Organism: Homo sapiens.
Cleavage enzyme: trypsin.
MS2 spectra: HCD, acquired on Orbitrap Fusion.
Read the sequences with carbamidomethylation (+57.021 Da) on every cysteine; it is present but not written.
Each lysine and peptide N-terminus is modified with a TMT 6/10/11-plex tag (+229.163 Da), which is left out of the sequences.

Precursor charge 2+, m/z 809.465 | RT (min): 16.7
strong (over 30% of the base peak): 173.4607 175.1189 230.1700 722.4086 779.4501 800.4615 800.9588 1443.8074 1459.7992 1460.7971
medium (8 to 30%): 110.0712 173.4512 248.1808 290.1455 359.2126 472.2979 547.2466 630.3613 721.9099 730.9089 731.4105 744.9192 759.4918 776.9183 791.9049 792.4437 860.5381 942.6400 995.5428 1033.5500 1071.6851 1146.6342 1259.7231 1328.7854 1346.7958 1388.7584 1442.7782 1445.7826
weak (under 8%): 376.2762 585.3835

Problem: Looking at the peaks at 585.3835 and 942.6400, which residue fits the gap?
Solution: With a residue mass of 357.2579, lysine (K) with a TMT 6/10/11-plex tag matches the gap of 357.2565.

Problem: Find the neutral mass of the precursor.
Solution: Using (m/z − 1.00728) × 2, the mass is 1616.915 Da.

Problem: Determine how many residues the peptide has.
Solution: Residues: 9.

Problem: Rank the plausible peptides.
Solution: EILKEQEN(+0.98)R
Chance of being right: 0.99
Could also be: none in contention

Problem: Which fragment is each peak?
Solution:
ion	m/z
y1	175.1189
tag ion	230.1700
y2	290.1455
b1	359.2126
b2	472.2979
y4	547.2466
b3	585.3835
y8²⁺	630.3613
b8²⁺	722.4086
prec-H2O²⁺	800.4615
prec-NH3²⁺	800.9588
b4	942.6400
y6	1033.5500
b5	1071.6851
y7	1146.6342
y8	1259.7231
b7	1328.7854
b8	1443.8074

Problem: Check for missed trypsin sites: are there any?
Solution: 1 (after K4).

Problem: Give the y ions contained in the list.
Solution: y1, y2, y4, y6, y7 and y8.

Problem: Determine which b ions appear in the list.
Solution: b1, b2, b3, b4, b5, b7 and b8.

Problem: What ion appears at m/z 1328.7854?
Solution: The ion b7 accounts for m/z 1328.7854: the first 7 residues (EILKEQE), charge 1+.